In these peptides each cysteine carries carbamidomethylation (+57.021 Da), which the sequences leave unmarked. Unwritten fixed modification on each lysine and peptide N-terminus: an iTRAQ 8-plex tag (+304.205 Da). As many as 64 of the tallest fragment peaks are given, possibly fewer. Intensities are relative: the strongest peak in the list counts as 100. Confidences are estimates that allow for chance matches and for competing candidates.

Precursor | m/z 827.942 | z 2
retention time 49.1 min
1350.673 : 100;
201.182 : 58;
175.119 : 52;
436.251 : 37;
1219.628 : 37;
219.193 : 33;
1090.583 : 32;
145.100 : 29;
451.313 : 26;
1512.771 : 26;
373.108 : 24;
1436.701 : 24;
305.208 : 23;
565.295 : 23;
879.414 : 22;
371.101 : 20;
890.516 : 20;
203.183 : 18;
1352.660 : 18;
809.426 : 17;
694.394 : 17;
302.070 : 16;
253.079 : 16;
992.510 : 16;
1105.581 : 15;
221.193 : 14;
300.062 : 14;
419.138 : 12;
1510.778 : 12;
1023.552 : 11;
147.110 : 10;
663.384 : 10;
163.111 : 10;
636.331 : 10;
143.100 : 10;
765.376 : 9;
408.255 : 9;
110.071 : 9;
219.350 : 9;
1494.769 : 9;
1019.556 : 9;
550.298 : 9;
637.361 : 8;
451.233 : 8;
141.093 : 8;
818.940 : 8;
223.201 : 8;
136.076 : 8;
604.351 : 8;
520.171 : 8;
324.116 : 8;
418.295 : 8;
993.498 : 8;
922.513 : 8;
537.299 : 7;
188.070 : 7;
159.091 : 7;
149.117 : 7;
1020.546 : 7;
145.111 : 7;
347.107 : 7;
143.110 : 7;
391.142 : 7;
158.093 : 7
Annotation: 175.119: y1 +R, 451.233: y3 +FE, 550.298: y4 +V, 663.384: y5 +L, 890.516: y7 +NI, 1019.556: y8 +E, 1090.583: y9 +A, 1219.628: y10 +E, 436.251: b1 +M, 565.295: b2 +E, 636.331: b3 +A, 765.376: b4 +E, 879.414: b5 +N, 992.510: b6 +I, 1105.581: b7 +L, 158.093: y1-NH3, 408.255: a1, 537.299: a2, 818.940: parent-H2O++
Possible identities:
1. MEAENILVFER [confident]
Modifications: only the fixed ones | Explained intensity: 32% | Cleavages seen: 9 of 10 | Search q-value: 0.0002 | Measured neutral mass: 1653.869 Da

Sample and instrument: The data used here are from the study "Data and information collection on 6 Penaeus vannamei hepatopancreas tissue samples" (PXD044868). Organism(s): Penaeus vannamei. Experimental condition: material: hepatopancreas; treatment: white spot syndrome virus infection; time: 12 h post infection. Enzyme used for proteolysis: trypsin. Analysis was carried out on Q Exactive HF.